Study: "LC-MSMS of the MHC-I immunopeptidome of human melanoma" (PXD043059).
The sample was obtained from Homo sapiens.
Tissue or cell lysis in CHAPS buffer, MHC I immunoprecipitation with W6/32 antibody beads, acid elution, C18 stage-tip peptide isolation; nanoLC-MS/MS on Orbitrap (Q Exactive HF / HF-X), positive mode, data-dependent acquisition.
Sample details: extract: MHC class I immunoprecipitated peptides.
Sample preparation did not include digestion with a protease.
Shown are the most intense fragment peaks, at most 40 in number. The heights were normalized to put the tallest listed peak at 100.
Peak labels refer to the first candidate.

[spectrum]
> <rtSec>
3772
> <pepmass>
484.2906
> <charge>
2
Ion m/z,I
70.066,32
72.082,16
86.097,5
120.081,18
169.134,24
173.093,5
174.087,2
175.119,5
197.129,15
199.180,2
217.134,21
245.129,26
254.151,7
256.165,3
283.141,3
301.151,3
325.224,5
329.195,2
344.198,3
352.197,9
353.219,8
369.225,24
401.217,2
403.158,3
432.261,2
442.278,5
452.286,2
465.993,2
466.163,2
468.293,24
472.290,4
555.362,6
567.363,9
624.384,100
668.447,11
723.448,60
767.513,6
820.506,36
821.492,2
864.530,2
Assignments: 175.119 is y1; 369.225 is y3; 468.293 is y4; 567.363 is y5; 624.384 is y6; 723.448 is y7; 820.506 is y8; 245.129 is b2; 344.198 is b3; 401.217 is b4; 352.197 is y3-NH3; 217.134 is a2; 169.134 is int. PV-CO; 197.129 is int. PV; 254.151 is int. PVG; 256.165 is int. VGV; 353.219 is int. PVGV; 452.286 is int. PVGVV; 70.066 is immonium P; 72.082 is immonium V; 120.081 is immonium F
Peptide call: FPVGVVPPR (99%)
Mods: none
Explained intensity: 86%
Bond coverage: 7 of 8
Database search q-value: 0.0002
Protein match: Pleckstrin homology domain-containing family A member 5 (PLEKHA5, Q9HAU0)
Residues: 844-852
Order taken from the database: none